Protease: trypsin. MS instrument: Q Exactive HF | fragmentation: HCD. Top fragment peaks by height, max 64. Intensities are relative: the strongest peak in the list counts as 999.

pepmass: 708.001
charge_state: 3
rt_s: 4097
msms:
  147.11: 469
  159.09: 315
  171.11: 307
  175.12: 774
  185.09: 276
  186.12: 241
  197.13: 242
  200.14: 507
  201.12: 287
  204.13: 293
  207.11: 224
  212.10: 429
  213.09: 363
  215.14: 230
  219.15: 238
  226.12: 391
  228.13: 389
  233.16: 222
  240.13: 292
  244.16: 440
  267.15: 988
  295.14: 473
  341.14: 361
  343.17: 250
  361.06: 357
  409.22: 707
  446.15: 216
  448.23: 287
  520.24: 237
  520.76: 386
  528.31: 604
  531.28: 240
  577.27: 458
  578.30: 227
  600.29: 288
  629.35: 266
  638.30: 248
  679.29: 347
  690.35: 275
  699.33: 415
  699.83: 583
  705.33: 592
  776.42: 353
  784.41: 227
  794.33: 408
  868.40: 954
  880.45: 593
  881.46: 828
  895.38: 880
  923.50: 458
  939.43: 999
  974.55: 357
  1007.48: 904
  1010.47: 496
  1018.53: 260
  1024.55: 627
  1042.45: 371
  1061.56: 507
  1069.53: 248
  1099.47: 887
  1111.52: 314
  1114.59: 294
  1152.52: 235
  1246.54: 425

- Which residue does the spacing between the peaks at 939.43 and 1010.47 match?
  Gap 71.04: alanine (A), residue mass 71.04.

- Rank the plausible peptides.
  LSGLGGDPGADATAAYQELC(cam)R
ID confidence: almost certain, 99%

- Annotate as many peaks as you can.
  175.12 y1 | 448.23 y3 | 577.27 y4 | 705.33 y5 | 868.40 y6 | 939.43 y7 | 1010.47 y8 | 1111.52 y9 | 201.12 b2 | 600.29 b7 | 240.13 b3-H2O | 226.12 int(PGA) | 228.13 int(GLG) | 341.14 int(DPGA)
Looks chimeric with: GIFGFTDSDC(cam)IGK [z=2] - 147.11 y1 | 171.11 b2 | 204.13 y2 | 794.33 y7 | 895.38 y8 | 1042.45 y9 | 1099.47 y10 | 1246.54 y11